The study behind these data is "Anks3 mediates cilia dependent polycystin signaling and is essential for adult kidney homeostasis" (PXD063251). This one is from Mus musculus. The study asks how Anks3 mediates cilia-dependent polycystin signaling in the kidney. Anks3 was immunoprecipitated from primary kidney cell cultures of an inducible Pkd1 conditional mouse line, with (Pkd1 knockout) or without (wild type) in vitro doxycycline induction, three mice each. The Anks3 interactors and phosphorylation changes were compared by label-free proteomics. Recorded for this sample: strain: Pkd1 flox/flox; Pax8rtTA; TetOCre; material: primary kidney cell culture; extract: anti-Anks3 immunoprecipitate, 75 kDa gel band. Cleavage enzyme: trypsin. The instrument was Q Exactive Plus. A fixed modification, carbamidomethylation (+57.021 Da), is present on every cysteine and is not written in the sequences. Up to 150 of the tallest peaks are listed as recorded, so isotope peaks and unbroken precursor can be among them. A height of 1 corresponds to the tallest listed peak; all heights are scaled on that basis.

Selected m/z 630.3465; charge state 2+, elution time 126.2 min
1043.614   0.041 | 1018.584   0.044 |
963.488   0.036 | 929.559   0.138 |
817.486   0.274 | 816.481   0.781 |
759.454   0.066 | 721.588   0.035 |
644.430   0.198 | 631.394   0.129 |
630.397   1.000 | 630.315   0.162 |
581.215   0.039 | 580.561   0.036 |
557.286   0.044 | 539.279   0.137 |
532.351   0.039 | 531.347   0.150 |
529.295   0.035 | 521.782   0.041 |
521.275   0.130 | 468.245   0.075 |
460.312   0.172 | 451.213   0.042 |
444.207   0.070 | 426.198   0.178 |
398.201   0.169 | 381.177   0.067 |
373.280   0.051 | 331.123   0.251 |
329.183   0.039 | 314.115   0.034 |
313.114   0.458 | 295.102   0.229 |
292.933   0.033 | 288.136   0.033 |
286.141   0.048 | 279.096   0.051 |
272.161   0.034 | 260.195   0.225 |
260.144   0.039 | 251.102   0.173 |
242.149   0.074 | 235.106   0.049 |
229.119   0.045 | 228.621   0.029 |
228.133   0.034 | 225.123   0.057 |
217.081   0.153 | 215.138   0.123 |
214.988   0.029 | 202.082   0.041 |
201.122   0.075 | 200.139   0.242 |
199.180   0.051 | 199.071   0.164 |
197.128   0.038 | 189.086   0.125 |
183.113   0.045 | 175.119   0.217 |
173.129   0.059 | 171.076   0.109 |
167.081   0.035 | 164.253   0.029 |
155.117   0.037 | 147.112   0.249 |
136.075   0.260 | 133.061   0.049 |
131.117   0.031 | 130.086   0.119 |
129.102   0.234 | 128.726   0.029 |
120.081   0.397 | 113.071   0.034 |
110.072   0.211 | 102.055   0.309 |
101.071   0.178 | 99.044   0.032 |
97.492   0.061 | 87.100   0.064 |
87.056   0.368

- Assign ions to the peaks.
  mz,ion
87.056,imm(N)
102.055,a1
129.102,y1-H2O
130.086,y1-NH3
147.112,y1
173.129,internal SI-CO
183.113,internal SI-H2O
189.086,a2
199.071,b2-H2O
200.139,internal NI-CO
201.122,internal SI
202.082,internal SN
217.081,b2
228.133,internal NI
229.119,internal DL
260.195,y2
272.161,internal LAS
286.141,internal IGD
313.114,b3-H2O
314.115,b3-H2O M+1
331.123,b3
373.280,y3
426.198,b4-H2O
444.207,b4
460.312,y4
531.347,y5
532.351,y5 M+1
644.430,y6
759.454,y7
816.481,y8
817.486,y8 M+1
929.559,y9
1043.614,y10

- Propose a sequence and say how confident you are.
  1. ESNIGDLASILK	0.99

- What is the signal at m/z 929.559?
  That's y9 at m/z 929.559, in other words the last 9 residues (IGDLASILK), charge 1+.

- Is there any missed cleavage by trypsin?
  There are none.

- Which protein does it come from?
  Cleavage stimulation factor subunit 3 (Cstf3, Q99LI7), residues 492 to 503 (shared; other genes: 1).